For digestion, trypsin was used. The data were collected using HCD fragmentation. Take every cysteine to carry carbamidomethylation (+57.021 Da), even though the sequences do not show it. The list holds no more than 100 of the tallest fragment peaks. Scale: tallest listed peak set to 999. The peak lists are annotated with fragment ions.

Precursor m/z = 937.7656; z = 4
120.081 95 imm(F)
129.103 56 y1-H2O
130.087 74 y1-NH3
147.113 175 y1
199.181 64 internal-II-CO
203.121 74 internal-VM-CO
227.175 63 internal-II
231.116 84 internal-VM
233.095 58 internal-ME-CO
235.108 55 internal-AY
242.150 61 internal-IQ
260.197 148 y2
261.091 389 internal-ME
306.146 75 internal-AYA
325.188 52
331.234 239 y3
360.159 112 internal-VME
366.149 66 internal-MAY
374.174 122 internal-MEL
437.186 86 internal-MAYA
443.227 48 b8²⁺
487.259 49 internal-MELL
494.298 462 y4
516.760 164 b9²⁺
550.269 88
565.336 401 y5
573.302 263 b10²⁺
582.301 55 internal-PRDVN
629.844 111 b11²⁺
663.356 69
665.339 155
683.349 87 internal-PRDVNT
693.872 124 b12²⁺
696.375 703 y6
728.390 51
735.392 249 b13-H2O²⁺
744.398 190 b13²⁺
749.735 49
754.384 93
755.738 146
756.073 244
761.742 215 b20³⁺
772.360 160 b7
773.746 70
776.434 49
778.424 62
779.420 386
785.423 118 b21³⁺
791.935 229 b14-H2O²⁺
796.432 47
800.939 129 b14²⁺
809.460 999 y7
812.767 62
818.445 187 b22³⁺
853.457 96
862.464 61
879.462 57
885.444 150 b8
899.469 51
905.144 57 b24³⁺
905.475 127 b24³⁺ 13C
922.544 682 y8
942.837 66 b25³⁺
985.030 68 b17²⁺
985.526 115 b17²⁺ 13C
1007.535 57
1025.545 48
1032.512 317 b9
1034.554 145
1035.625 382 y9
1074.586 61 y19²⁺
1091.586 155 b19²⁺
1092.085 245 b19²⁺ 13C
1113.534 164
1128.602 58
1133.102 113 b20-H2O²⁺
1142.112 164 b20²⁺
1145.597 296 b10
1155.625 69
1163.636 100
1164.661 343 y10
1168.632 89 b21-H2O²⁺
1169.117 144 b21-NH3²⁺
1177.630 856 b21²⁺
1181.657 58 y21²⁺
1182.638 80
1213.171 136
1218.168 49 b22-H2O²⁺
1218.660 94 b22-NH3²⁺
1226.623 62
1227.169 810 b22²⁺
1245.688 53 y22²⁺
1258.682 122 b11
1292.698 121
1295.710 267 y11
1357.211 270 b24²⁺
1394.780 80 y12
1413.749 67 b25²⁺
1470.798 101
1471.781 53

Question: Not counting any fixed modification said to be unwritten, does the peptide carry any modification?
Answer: None.

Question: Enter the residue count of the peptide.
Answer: 33 amino acid residues.

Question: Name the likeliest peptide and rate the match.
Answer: ESVRGQDIFIIQTIPRDVNTAVMELLIMAYALK (98%)

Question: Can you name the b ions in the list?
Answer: b7, b8, b9, b10, b11, b12, b13, b14, b17, b19, b20, b21, b22, b24 and b25.

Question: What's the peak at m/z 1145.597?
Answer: The peak at m/z 1145.597 belongs to b10, i.e. the first 10 residues (ESVRGQDIFI), charge 1+.

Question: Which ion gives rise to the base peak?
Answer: Identity of m/z 809.460: y7 - the last 7 residues (IMAYALK), charge 1+.

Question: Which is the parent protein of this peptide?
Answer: Phosphoribosyl pyrophosphate synthase-associated protein 1 (PRPSAP1, Q14558), residues 53 to 85.